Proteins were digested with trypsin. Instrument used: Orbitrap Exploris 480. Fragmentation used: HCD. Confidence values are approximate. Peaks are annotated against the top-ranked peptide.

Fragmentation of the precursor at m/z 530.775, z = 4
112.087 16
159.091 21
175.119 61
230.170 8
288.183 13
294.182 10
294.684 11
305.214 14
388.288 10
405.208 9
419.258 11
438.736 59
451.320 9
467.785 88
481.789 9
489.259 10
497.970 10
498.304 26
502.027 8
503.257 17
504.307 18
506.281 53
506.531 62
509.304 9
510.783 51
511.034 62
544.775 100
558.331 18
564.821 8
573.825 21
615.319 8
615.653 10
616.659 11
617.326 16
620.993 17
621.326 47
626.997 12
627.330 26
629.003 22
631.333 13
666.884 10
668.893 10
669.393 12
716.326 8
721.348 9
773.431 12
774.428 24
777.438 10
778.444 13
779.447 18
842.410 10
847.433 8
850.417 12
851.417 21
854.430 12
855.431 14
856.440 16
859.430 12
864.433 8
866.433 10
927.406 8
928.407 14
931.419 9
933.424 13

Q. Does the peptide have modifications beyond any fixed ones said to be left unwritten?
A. Yep: a TMTpro tag on the N-terminus, phosphorylation on T6 and a TMTpro tag on K8.

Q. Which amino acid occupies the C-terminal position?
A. Arginine (R)

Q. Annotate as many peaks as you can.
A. 175.12 is y1 +R, 405.21 is y3 +TE, 467.79 is y5++ +PK(+304.21), 851.42 is y10++, 419.26 is b1 +(+304.21)-N, 288.18 is b2++ +R, 438.74 is b4++ +WD, 503.26 is b5++ +E, 509.30 is y6-H3PO4++, 573.83 is y7-H3PO4++, 631.33 is y8-H3PO4++, 842.41 is y10-H2O++, 558.33 is b2-NH3, 859.43 is b4-NH3, 544.78 is b6-H3PO4++, 506.28 is precursor-H3PO4++++, 112.09 is R-NH3 immonium, 159.09 is W immonium, 305.21 is cleaved tag, 506.53 is precursor-H3PO4++++ 13C

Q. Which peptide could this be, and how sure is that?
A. (+304.21)-NRWDET(+79.97)PK(+304.21)TER [0.99]

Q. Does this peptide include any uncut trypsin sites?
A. Uncut after R2 and K8; total 2.

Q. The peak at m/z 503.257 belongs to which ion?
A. m/z 503.257 is assigned as b5++, that is, the first 5 residues (NRWDE), charge 2+.

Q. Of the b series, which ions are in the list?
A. b1, b2, b4 and b5.

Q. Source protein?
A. Splicing factor 3B subunit 1 (SF3B1, O75533), residues 291 to 301.